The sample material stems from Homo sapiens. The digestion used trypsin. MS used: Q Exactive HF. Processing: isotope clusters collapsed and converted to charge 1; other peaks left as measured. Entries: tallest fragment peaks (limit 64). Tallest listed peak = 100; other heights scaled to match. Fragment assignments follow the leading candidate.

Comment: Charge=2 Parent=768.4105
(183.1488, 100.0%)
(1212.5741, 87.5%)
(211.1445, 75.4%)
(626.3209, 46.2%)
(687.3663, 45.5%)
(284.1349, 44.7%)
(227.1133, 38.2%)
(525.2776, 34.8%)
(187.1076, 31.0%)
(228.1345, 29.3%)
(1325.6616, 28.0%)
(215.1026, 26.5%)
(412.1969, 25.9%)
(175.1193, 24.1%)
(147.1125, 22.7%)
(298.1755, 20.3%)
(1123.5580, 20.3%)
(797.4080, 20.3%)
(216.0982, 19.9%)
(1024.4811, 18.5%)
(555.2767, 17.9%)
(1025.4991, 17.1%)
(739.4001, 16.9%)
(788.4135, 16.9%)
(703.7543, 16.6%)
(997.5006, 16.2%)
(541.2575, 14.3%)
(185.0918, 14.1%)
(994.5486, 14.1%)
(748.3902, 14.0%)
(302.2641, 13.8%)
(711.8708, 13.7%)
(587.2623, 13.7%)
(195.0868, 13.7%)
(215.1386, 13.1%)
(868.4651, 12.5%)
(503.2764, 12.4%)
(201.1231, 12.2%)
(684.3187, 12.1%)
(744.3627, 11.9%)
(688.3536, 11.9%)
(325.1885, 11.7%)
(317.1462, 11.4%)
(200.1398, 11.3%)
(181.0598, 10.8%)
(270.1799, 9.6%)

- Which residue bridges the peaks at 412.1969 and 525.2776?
  It works out to 113.0807, which fits leucine or isoleucine (L/I) (residue mass 113.0841).

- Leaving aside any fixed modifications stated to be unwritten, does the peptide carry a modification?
  No, none.

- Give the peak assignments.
  y2 +HA (227.1133); y3 +G (284.1349); y4 +Q (412.1969); y5 +L (525.2776); y6 +T (626.3209); y7 +I (739.4001); y8 +E (868.4651); y9 +E (997.5006); y11 +SQ (1212.5741); y12 +L (1325.6616); y13(2+) +P (711.8708); b2 +IP (211.1445); b7 (797.4080); a2 (183.1488); internal GH (195.0868); internal LS (201.1231); internal IT (215.1386); internal SQ (216.0982); internal PLS (298.1755); internal PLSQE (555.2767); internal PLSQEE (684.3187)

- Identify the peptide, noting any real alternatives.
  IPLSQEEITLQGHA
Probability: 0.99

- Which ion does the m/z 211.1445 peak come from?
  m/z 211.1445 is b2: the first 2 residues (IP), charge 1+.

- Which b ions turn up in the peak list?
  b2 and b7.

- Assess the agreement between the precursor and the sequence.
  Against the calculated m/z of 768.4068, the error is +4.8 ppm.

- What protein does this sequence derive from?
  Methylcrotonoyl-CoA carboxylase subunit alpha, mitochondrial (MCCC1, Q96RQ3), residues 368 to 381.